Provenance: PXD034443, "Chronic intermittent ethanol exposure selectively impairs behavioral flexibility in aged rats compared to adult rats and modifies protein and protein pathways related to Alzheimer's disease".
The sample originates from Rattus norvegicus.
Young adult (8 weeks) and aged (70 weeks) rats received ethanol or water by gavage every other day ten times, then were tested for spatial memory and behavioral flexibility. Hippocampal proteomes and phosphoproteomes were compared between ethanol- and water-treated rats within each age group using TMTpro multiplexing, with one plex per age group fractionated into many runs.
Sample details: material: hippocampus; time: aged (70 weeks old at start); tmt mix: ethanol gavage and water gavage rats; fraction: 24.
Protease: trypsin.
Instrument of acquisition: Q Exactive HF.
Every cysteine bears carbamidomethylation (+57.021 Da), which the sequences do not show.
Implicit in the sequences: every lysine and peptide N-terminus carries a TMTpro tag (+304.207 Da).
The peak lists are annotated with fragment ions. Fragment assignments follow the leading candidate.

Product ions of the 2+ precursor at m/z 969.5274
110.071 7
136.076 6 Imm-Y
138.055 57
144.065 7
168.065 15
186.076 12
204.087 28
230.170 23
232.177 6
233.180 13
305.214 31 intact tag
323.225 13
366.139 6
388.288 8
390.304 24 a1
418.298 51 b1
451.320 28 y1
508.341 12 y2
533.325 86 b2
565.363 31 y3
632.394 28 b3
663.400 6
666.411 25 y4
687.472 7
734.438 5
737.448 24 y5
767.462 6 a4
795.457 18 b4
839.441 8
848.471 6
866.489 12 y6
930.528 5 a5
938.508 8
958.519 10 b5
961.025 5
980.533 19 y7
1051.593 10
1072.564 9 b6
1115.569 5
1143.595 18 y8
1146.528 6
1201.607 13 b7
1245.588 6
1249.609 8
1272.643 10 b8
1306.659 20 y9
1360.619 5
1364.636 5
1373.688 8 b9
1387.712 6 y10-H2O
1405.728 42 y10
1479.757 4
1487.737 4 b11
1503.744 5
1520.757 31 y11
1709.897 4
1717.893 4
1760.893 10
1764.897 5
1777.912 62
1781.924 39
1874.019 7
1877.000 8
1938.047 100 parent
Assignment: IN(+0.98)VYYNEATGGK
ID confidence: confident, 99%
Modified residues: deamidation on N2
Theoretical neutral mass: 1937.0391 Da
Intensity explained: 61%
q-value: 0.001
Residues whose order the peaks leave open: none